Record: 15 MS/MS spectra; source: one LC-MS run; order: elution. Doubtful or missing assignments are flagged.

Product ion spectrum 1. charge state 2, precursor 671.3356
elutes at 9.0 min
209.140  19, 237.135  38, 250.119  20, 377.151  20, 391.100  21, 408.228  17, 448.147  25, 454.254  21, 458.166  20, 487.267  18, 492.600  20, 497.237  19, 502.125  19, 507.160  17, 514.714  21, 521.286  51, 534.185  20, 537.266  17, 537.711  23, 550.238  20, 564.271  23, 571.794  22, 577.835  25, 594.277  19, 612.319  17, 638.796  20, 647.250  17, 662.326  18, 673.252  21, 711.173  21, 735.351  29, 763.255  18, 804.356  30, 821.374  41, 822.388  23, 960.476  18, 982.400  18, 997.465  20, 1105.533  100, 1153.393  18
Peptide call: HVGNISPTC(pam)TNK [speculative, 35%]
Assigned peaks: [(209.140, "a2"), (237.135, "b2"), (377.151, "internal-TC(pam)T"), (521.286, "b5"), (662.326, "precursor-H2O^2+"), (804.356, "y7-NH3"), (821.374, "y7"), (1105.533, "y10")]

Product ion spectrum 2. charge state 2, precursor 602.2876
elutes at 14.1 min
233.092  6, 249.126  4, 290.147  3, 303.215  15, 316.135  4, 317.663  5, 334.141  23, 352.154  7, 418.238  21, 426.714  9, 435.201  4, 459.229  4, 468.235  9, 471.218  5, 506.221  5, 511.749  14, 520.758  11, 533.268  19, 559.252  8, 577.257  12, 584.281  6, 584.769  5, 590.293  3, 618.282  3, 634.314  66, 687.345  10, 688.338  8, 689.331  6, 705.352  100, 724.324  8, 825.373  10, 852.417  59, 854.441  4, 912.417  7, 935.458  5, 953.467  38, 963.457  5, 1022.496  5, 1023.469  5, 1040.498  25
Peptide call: YSTFATDDRK [firm, 99%]
Assigned peaks: [(233.092, "b2-H2O"), (303.215, "y2"), (317.663, "y5^2+"), (334.141, "b3-H2O"), (352.154, "b3"), (418.238, "y3"), (426.714, "y7^2+"), (468.235, "y8-H2O^2+"), (511.749, "y9-H2O^2+"), (520.758, "y9^2+"), (533.268, "y4"), (634.314, "y5"), (687.345, "y6-H2O"), (705.352, "y6"), (852.417, "y7"), (935.458, "y8-H2O"), (953.467, "y8"), (1022.496, "y9-H2O"), (1023.469, "y9-NH3"), (1040.498, "y9")]

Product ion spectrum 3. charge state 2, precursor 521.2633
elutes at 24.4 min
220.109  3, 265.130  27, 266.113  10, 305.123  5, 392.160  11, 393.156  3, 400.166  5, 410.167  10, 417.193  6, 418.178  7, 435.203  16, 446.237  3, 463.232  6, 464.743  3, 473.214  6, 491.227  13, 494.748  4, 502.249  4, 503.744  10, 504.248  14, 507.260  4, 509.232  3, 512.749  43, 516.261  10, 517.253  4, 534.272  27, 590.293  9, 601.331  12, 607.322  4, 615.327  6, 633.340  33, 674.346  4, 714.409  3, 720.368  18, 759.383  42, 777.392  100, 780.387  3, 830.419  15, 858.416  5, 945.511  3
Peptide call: none found

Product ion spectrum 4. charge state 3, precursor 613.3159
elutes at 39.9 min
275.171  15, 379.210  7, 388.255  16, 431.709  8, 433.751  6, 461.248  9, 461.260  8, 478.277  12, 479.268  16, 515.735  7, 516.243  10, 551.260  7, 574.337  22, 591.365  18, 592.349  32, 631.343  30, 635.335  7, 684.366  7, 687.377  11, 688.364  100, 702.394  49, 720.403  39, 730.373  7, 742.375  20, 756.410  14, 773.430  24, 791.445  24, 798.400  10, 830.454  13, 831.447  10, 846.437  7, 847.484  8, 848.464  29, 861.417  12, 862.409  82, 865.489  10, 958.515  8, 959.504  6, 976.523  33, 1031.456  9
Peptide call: EIVHIQAGQC(pam)GN(deam)QIGAK [tentative, 55%] / EIVHIQAGQC(pam)GNQ(deam)IGAK [speculative, 20%] / EIVHLQAGQC(pam)GNQ(deam)IGAK [speculative, 20%]
Assigned peaks, assuming the first: [(275.171, "y3"), (379.210, "internal-HIQ"), (388.255, "y4"), (431.709, "y8^2+"), (461.248, "b4-H2O"), (478.277, "internal-VHIQ"), (479.268, "b4"), (515.735, "y10-NH3^2+"), (551.260, "y11-NH3^2+"), (574.337, "b5-H2O"), (592.349, "b5"), (631.343, "y6"), (688.364, "y7"), (702.394, "b6-H2O"), (720.403, "b6"), (773.430, "b7-H2O"), (791.445, "b7"), (798.400, "y15^2+"), (830.454, "b8-H2O"), (831.447, "b8-NH3"), (846.437, "y16-NH3^2+"), (848.464, "b8"), (862.409, "y8"), (958.515, "b9-H2O"), (959.504, "b9-NH3"), (976.523, "b9")]

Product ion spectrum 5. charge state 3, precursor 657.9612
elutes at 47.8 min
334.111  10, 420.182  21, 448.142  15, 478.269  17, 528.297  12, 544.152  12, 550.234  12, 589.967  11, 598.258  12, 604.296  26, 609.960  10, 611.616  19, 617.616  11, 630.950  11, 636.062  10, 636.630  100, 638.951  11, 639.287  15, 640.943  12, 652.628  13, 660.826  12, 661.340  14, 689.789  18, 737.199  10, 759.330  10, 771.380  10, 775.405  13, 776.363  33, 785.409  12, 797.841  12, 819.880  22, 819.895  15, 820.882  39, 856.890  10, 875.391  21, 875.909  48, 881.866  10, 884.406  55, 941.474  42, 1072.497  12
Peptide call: GM(ox)ESC(pam)GIHETTFNSIMK [good, 90%]
Assigned peaks: [(334.111, "b3"), (478.269, "y4"), (604.296, "y10^2+"), (638.951, "y16^3+"), (639.287, "y16^3+ M+1"), (660.826, "y11^2+"), (776.363, "y13^2+"), (819.880, "y14^2+"), (875.391, "y15-H2O^2+"), (875.909, "y15-NH3^2+"), (884.406, "y15^2+"), (941.474, "y8")]

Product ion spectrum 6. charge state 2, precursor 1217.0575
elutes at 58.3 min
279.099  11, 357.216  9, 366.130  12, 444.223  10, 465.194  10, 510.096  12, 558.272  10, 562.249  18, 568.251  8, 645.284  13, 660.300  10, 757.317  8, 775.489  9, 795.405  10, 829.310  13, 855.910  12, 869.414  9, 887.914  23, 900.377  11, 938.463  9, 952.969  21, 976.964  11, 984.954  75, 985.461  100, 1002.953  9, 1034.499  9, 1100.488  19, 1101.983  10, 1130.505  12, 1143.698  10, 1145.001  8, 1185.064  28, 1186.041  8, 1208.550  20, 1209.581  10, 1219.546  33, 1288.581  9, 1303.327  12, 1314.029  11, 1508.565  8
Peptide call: no peptide assigned

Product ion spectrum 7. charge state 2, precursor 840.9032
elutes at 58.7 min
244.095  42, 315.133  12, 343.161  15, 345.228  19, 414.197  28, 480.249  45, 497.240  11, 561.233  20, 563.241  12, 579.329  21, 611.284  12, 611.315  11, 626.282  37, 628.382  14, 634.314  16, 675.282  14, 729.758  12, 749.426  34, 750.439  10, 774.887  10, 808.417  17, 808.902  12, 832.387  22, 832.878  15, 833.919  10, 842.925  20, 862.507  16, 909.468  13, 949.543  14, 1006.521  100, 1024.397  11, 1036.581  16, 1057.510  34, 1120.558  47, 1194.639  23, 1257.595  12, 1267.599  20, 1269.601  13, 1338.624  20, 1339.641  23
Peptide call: N(deam)QVAM(ox)NPTNTIFDAK [good, 90%] / NQ(deam)VAM(ox)NPTNTIFDAK [speculative, 10%]
Assigned peaks, assuming the first: [(244.095, "b2"), (343.161, "b3"), (414.197, "b4"), (480.249, "y4"), (561.233, "b5"), (634.314, "y11^2+"), (675.282, "b6"), (774.887, "y14-NH3^2+"), (808.417, "y7"), (808.902, "precursor-CH4SO^2+"), (832.387, "precursor-NH3^2+"), (909.468, "y8"), (1006.521, "y9"), (1120.558, "y10"), (1267.599, "y11"), (1338.624, "y12")]

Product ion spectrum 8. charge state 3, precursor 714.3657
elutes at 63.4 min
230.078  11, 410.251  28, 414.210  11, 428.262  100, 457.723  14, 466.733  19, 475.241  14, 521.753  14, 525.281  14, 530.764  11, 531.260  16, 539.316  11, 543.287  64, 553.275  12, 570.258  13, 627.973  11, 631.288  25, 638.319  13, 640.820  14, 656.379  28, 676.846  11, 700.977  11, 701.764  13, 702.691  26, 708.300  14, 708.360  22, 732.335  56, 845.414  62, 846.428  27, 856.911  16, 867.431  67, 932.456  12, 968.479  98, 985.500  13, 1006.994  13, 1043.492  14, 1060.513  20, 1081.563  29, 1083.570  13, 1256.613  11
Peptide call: KAC(pam)ADATLSQITN(-nh3)NIDPVGR [tentative, 40%] / KAC(pam)ADATLSQITNN(-nh3)IDPVGR [speculative, 35%]
Assigned peaks, assuming the first: [(410.251, "y4-H2O"), (414.210, "b8-H2O^2+"), (428.262, "y4"), (457.723, "b9-H2O^2+"), (466.733, "b9^2+"), (521.753, "b10-H2O^2+"), (525.281, "y5-H2O"), (530.764, "b10^2+"), (543.287, "y5"), (631.288, "b6"), (656.379, "y6"), (708.360, "precursor-H2O^3+"), (732.335, "b7"), (845.414, "b8"), (867.431, "y8"), (932.456, "b9"), (968.479, "y9"), (1006.994, "y19^2+"), (1043.492, "b10-NH3"), (1060.513, "b10"), (1081.563, "y10"), (1256.613, "b12-H2O")]

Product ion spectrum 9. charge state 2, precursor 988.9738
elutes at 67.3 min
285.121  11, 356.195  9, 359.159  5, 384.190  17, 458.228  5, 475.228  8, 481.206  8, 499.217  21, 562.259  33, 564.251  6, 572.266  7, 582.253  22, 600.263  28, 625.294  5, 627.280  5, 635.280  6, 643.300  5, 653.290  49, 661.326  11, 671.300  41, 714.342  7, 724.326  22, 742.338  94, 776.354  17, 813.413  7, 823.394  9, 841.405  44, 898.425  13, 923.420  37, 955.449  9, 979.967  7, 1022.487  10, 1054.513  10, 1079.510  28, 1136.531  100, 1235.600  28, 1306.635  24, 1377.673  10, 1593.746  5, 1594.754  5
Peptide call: GT(-h2o)GGVDTAAVGSVFDVSNADR [speculative, 10%] / GTGGVDT(-h2o)AAVGSVFDVSNADR [speculative, 10%] / GTGGVDTAAVGS(-h2o)VFDVSNADR [speculative, 10%] / GTGGVD(-h2o)TAAVGSVFDVSNADR [speculative, 5%]
Assigned peaks, assuming the first: [(475.228, "y4"), (562.259, "y5"), (661.326, "y6"), (776.354, "y7"), (923.420, "y8"), (955.449, "b12"), (979.967, "precursor-H2O^2+"), (1022.487, "y9"), (1054.513, "b13")]

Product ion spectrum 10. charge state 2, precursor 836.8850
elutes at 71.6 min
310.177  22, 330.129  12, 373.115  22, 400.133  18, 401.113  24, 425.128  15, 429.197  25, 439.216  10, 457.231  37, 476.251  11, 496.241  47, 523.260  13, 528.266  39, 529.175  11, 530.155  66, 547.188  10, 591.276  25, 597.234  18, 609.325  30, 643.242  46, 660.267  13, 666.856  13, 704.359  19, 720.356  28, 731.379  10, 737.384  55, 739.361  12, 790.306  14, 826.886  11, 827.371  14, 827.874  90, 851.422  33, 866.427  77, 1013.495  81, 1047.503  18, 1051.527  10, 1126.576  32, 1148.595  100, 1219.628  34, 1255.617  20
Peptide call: QN(deam)C(pam)ELFEQLGEYK [firm, 99%]
Assigned peaks: [(310.177, "y2"), (400.133, "b3-H2O"), (401.113, "b3-NH3"), (439.216, "y3"), (496.241, "y4"), (529.175, "b4-H2O"), (530.155, "b4-NH3"), (547.188, "b4"), (609.325, "y5"), (643.242, "b5-NH3"), (660.267, "b5"), (720.356, "y6-NH3"), (737.384, "y6"), (790.306, "b6-NH3"), (827.874, "precursor-H2O^2+"), (866.427, "y7"), (1013.495, "y8"), (1126.576, "y9"), (1255.617, "y10")]

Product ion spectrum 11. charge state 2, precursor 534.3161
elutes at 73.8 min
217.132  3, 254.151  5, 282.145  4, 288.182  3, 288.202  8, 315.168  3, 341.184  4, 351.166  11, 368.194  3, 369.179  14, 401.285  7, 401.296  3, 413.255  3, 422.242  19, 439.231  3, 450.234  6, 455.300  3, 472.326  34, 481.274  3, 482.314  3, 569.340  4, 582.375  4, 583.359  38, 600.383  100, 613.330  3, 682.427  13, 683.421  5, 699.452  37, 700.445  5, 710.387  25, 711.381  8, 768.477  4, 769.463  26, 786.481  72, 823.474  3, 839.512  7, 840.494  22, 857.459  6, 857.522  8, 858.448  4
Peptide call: D(-h2o)LASVQALLR [good, 90%]
Assigned peaks: [(254.151, "a3"), (282.145, "b3"), (288.202, "y2"), (315.168, "internal-SVQ"), (341.184, "a4"), (351.166, "b4-H2O"), (369.179, "b4"), (401.285, "y3"), (450.234, "b5-H2O"), (455.300, "y4-NH3"), (472.326, "y4"), (583.359, "y5-NH3"), (600.383, "y5"), (682.427, "y6-NH3"), (699.452, "y6"), (768.477, "y7-H2O"), (769.463, "y7-NH3"), (786.481, "y7"), (839.512, "y8-H2O"), (840.494, "y8-NH3"), (857.522, "y8")]

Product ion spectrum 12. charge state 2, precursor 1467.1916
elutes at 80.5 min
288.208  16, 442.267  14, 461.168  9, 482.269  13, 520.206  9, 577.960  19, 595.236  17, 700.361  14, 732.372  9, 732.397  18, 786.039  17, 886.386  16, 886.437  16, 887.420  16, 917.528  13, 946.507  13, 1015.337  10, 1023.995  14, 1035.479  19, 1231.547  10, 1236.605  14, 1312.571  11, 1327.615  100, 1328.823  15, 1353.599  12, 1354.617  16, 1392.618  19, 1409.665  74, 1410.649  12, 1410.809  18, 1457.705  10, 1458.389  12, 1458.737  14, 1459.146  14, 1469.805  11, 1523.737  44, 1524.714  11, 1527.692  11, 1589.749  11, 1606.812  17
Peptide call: LLSQEEGEYFN(deam)VPVPPEGSEANEELR [tentative, 45%] / LLSQEEGEYFNVPVPPEGSEANEELR at M+1 [speculative, 10%]
Assigned peaks, assuming the first: [(442.267, "b4"), (1327.615, "y12"), (1409.665, "y13-NH3"), (1410.649, "b12"), (1523.737, "y14"), (1589.749, "b14-NH3")]

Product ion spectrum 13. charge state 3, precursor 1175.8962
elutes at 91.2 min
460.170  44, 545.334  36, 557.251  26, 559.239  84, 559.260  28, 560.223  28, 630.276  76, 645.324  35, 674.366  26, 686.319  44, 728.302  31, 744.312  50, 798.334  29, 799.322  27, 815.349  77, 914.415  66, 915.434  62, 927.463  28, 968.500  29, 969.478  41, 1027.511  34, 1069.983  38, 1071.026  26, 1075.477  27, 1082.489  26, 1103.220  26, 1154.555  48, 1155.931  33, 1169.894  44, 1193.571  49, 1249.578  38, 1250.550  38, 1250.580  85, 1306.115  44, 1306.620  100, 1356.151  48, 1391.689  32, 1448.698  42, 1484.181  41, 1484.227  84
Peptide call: unidentified

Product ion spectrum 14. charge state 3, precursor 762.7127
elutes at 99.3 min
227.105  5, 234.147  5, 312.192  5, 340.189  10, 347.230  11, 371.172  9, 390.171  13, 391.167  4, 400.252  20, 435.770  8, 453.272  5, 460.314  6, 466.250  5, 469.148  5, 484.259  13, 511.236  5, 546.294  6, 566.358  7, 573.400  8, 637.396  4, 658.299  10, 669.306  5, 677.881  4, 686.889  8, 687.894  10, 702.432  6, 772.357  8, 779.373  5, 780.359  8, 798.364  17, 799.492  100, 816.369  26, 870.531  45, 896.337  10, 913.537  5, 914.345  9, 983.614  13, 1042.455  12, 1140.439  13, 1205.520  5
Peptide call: T(ph)WTLC(pam)GTPEYLAPEIILSK [tentative, 60%] / TWT(ph)LC(pam)GTPEYLAPEIILSK [speculative, 35%]
Assigned peaks, assuming the first: [(234.147, "y2"), (340.189, "internal-PEI"), (347.230, "y3"), (371.172, "b3-H3PO4"), (400.252, "y7^2+"), (435.770, "y8^2+"), (453.272, "internal-PEII"), (460.314, "y4"), (469.148, "b3"), (484.259, "b4-H3PO4"), (566.358, "internal-PEIIL"), (573.400, "y5"), (658.299, "b5-H3PO4"), (677.881, "y12-H2O^2+"), (686.889, "y12^2+"), (702.432, "y6"), (799.492, "y7"), (816.369, "b7-H3PO4"), (870.531, "y8"), (896.337, "b7-H2O"), (914.345, "b7"), (983.614, "y9"), (1042.455, "b9-H3PO4"), (1140.439, "b9"), (1205.520, "b10-H3PO4")]

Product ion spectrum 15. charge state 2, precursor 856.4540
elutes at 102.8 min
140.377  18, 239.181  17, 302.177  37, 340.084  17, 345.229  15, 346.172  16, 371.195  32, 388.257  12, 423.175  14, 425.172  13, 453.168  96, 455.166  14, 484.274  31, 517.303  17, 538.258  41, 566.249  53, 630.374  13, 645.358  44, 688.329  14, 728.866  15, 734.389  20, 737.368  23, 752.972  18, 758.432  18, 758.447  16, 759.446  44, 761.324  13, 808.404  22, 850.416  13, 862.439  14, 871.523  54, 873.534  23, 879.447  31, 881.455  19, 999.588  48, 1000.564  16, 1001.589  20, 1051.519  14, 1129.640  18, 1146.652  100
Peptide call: ITSC(triox)IFQLLQEAGIK [good, 85%]
Assigned peaks: [(302.177, "b3"), (340.084, "internal-TSC(triox)"), (371.195, "internal-LQE"), (388.257, "y4"), (425.172, "a4"), (453.168, "b4"), (517.303, "y5"), (538.258, "a5"), (566.249, "b5"), (630.374, "y11^2+"), (645.358, "y6"), (758.447, "y7"), (871.523, "y8"), (999.588, "y9"), (1129.640, "y10-NH3"), (1146.652, "y10")]

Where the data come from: The sample analysed here came from Homo sapiens. Experimental condition: material: cerebral cortex; clinical group: Alzheimer disease; extract: sarkosyl-insoluble fraction. The protease used was trypsin. Acquired on timsTOF Pro.